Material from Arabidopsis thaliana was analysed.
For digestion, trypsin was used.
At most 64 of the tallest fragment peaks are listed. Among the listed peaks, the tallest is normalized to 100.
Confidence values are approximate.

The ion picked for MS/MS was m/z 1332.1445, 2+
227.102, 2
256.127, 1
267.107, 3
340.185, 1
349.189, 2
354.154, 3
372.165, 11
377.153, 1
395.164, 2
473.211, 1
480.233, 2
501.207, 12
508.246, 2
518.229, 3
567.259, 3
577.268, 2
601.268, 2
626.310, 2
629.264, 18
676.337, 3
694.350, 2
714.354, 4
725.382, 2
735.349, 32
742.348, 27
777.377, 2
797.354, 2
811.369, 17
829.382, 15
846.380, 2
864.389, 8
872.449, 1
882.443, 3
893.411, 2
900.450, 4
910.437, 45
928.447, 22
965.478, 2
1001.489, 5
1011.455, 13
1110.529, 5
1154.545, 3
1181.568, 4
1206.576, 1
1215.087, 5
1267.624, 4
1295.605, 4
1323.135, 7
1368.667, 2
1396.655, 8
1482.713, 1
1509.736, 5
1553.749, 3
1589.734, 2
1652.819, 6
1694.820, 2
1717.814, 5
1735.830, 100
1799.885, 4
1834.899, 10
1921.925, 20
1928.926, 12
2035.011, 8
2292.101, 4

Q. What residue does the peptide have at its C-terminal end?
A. K, that is, lysine.

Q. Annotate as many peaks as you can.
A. 349.189 y3, 480.233 y4, 567.259 y5, 735.349 y7, 864.389 y8, 1011.455 y9, 1110.529 y10, 1181.568 y11, 1295.605 y12, 1396.655 y13, 1509.736 y14, 1735.830 y16, 1834.899 y17, 1921.925 y18, 2035.011 y19, 2292.101 y21, 1215.087 y22^2, 372.165 b3, 501.207 b4, 629.264 b5, 742.348 b6, 829.382 b7, 928.447 b8, 1154.545 b10, 1267.624 b11, 1368.667 b12, 1482.713 b13, 1553.749 b14, 777.377 b14^2, 1652.819 b15, 1799.885 b16, 900.450 b16^2, 1928.926 b17, 846.380 y8-H2O, 1717.814 y16-H2O, 1206.576 y22-NH3^2, 354.154 b3-H2O, 811.369 b7-H2O, 910.437 b8-H2O, 473.211 a4, 601.268 a5, 714.354 a6, 1323.135 p-H2O^2, 227.102 internal PE, 256.127 internal PAS, 267.107 internal HE, 340.185 internal PEI, 377.153 internal HEQ-H2O, 395.164 internal HEQ, 508.246 internal HEQL, 626.310 internal PEITNA

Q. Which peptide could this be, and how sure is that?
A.
1. AYHEQLSVPEITNAVFEPASMMAK	0.99

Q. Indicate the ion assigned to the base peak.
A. Peak m/z 1735.830 -> y16: the last 16 residues (PEITNAVFEPASMMAK), charge 1+.

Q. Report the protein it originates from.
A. Tubulin alpha-5 chain (TUBA5, B9DHQ0), residues 281 to 304 (other genes whose proteins hold it: 1).